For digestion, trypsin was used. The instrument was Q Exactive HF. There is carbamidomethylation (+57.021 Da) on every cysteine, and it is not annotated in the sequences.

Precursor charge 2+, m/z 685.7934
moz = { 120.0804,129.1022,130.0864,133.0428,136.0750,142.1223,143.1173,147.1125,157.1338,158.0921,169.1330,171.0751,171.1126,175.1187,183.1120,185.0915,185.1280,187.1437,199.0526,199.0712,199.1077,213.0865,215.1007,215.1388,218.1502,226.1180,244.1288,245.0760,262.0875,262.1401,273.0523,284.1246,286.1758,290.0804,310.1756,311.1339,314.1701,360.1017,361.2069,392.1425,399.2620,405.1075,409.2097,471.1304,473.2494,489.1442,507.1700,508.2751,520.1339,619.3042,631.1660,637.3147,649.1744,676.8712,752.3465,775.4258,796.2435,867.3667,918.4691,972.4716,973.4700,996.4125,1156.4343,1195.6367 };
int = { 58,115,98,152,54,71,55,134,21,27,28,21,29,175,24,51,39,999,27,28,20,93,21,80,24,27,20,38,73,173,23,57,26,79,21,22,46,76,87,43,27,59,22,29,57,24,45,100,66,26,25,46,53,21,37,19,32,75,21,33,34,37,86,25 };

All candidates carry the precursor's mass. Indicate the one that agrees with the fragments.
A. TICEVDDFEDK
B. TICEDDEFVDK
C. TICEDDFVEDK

Best fit: B
Matched b and y ions per candidate: 6 for A, 10 for B and 8 for C.

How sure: high, 99%
Peak identities: 147.1125 = y1, 262.1401 = y2, 361.2069 = y3, 508.2751 = y4, 637.3147 = y5, 752.3465 = y6, 867.3667 = y7, 996.4125 = y8, 1156.4343 = y9, 215.1388 = b2, 129.1022 = y1-H2O, 130.0864 = y1-NH3, 244.1288 = y2-H2O, 619.3042 = y5-H2O, 187.1437 = a2, 215.1007 = internal VD, 245.0760 = internal ED, 290.0804 = internal CE, 360.1017 = internal EDD, 392.1425 = internal DEF, 405.1075 = internal CED, 489.1442 = internal EDDE, 507.1700 = internal DDEF, 520.1339 = internal CEDD, 120.0804 = imm(F), 133.0428 = imm(C(cam))